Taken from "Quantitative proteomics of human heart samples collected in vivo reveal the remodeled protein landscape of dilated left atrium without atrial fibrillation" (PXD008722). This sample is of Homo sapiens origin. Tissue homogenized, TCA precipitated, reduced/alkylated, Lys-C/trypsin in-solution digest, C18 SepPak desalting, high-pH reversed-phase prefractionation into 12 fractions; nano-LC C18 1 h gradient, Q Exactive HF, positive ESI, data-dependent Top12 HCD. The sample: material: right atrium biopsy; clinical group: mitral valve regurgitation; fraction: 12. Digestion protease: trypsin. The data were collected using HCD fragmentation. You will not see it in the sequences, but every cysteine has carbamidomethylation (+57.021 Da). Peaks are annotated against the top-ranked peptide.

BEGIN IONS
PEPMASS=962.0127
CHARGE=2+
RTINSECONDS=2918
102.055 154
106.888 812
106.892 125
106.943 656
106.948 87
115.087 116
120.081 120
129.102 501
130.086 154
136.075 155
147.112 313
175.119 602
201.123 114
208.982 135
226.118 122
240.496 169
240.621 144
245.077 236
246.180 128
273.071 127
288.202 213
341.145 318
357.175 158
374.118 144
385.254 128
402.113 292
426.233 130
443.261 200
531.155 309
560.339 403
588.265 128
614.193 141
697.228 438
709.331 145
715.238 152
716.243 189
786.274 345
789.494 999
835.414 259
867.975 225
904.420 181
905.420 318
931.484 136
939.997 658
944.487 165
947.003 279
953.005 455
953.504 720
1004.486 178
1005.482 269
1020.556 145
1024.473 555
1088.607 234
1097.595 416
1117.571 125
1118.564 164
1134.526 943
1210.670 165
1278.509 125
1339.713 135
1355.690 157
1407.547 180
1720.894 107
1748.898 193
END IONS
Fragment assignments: 175.119 is y1+, 288.202 is y2+, 385.254 is y3+, 789.494 is y6+, 1088.607 is y9+, 867.975 is y15++, 357.175 is b4+, 835.414 is b8+, 1134.526 is b11+, 1748.898 is b16+, 953.005 is parent-H2O++, 953.504 is parent-NH3++, 136.075 is Y immonium
Proposed peptide: STPAITLESPDIKYPLR plus a sodium ion in place of a proton (+21.982 Da), site not determined
Match probability: 40%
Other contenders: -
Measured neutral mass: 1922.011 Da